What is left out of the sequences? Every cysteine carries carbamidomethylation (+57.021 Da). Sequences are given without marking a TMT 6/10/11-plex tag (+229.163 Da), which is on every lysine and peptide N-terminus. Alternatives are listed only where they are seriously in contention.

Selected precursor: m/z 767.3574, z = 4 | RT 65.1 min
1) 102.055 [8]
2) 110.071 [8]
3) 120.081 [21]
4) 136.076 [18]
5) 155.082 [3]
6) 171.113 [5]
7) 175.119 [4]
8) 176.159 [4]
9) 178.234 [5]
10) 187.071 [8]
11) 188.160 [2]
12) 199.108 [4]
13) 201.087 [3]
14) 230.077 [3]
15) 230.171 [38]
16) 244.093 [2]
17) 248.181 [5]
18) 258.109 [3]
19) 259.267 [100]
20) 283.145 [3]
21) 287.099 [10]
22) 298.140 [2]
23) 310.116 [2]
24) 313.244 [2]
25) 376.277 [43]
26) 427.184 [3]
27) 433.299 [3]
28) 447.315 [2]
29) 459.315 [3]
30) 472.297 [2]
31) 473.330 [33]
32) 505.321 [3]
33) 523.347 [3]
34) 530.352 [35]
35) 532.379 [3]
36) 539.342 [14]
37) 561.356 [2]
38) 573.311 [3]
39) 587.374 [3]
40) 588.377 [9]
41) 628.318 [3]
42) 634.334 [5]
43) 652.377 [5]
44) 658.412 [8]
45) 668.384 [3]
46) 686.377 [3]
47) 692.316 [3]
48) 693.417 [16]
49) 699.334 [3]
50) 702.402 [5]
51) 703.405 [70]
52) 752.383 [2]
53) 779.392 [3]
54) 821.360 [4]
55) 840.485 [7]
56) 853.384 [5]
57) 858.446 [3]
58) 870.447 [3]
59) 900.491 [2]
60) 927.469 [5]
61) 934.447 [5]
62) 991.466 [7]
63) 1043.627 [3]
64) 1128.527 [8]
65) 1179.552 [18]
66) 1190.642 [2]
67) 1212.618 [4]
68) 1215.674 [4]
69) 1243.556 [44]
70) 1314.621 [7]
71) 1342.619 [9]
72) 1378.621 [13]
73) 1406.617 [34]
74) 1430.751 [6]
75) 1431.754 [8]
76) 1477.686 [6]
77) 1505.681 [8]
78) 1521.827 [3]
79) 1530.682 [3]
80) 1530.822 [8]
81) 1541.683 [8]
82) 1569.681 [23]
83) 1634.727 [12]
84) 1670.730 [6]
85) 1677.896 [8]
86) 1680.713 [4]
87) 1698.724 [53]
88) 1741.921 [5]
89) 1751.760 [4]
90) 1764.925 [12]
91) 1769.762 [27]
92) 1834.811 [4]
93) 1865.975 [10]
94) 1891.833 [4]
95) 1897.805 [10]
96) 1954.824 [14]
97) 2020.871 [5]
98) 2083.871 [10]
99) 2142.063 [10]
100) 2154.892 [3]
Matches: {"EAM[+15.9949]DEIGHDYYEAEGEAAFYGPK": "secure, 99%"}
Mods: oxidation on M3
Monoisotopic mass: 3065.4006 Da
Precursor mass error: -0.0 ppm
Bonds covered: 15 of 22
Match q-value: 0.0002
Taxon: Bacillus subtilis
Residues the ladder does not order: E1-D4, E14-A18
Fragment assignments: 102.055 [imm E] | 110.071 [imm H] | 120.081 [imm F] | 136.076 [imm Y] | 155.082 [internal GP] | 171.113 [internal IG] | 187.071 [internal EG] | 201.087 [internal EA] | 230.171 [tag ion] | 258.109 [internal AEG] | 310.116 [internal GHD] | 376.277 [y1] | 473.330 [y2] | 530.352 [y3] | 628.318 [b4-CH4SO] | 692.316 [b4] | 693.417 [y4] | 821.360 [b5] | 840.485 [y5] | 870.447 [b6-CH4SO] | 927.469 [b7-CH4SO] | 934.447 [b6] | 991.466 [b7] | 1128.527 [b8] | 1179.552 [y19-NH3++] | 1243.556 [b9] | 1342.619 [b10-CH4SO] | 1378.621 [a10] | 1406.617 [b10] | 1505.681 [b11-CH4SO] | 1541.683 [a11] | 1569.681 [b11] | 1634.727 [b12-CH4SO] | 1670.730 [a12] | 1680.713 [b12-H2O] | 1698.724 [b12] | 1751.760 [b13-H2O] | 1769.762 [b13] | 1834.811 [b14-CH4SO] | 1891.833 [b15-CH4SO] | 2020.871 [b16-CH4SO]

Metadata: The sample comes from Bacillus subtilis PY79. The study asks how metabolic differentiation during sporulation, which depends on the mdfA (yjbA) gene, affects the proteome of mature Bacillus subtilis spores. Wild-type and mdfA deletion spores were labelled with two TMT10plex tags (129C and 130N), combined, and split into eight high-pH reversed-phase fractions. Conditions of this sample: strain: PY79; material: mature spores; extract: high pH reversed-phase peptide fraction; fraction: 1. Proteins were digested with trypsin. The spectra were recorded on Orbitrap Fusion.